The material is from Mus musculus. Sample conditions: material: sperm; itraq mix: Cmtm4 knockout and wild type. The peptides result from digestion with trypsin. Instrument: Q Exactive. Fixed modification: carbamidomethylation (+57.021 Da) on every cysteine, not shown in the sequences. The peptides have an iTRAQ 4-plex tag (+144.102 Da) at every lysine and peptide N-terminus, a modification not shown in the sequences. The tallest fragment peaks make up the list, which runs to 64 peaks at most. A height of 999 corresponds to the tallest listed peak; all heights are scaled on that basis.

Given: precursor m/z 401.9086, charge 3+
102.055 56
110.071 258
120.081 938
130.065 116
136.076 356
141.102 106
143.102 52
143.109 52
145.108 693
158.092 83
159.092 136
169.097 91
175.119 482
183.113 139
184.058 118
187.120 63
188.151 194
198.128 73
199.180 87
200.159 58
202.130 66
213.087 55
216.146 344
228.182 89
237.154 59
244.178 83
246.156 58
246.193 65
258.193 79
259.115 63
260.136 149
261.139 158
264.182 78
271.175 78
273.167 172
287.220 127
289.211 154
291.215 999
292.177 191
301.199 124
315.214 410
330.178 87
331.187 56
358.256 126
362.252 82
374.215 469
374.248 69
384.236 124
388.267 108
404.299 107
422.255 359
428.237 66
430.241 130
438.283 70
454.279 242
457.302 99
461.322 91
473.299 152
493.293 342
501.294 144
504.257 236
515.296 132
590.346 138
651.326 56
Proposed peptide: AVWLPAMK - 0.99
Mods: only the fixed ones; Molecular formula: C52[13C]6H94N12[15N]2O11S; Monoisotopic mass: 1202.7089 Da; Precursor mass error: -4.1 ppm; Matched intensity: 36%; Precursor neutral mass: 1202.704 Da
Identified fragments:
145.108 → intact tag
159.092 → immonium W
188.151 → a1
216.146 → b1
287.220 → a2
291.215 → y1
315.214 → b2
422.255 → y2
473.299 → a3
493.293 → y3
501.294 → b3
590.346 → y4